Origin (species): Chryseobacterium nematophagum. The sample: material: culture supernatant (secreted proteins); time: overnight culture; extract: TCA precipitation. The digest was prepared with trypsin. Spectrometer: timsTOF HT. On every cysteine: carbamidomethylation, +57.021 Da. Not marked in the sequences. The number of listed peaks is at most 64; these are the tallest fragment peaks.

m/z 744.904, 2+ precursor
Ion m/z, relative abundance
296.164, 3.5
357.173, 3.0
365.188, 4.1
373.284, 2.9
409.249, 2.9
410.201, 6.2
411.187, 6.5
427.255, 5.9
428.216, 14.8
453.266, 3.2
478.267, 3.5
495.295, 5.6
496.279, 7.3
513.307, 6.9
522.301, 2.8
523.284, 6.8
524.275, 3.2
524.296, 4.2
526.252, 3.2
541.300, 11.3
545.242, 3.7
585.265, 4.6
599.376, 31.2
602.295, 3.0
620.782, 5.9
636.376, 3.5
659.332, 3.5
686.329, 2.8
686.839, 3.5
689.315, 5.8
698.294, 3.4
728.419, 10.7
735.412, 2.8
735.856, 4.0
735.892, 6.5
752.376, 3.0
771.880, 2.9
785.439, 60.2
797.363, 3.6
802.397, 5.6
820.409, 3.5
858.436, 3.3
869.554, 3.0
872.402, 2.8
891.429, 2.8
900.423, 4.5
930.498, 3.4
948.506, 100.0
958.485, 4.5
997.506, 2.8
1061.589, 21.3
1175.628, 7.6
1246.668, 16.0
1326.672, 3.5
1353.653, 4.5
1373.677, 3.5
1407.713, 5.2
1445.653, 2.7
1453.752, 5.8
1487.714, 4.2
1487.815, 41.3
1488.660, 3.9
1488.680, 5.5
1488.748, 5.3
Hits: {"ELANIYGEPELLK": "99%"}
Modifications: none | Molecular formula: C68H109N15O22 | Calculated mass: 1487.7872 Da | Explained intensity: 60% | Bonds covered: 8 of 12 | Order not fixed by the main ion series: E1-L2, P9-E10, L11-K13
Matched peaks:
296.164 → b3-H2O
373.284 → y3
410.201 → b4-H2O
411.187 → b4-NH3
428.216 → b4
513.307 → a5
522.301 → y9-H2O++
523.284 → b5-H2O
524.275 → b5-NH3
541.300 → b5
599.376 → y5
728.419 → y6
735.892 → parent-H2O++
785.439 → y7
930.498 → y8-H2O
948.506 → y8
1061.589 → y9
1175.628 → y10
1246.668 → y11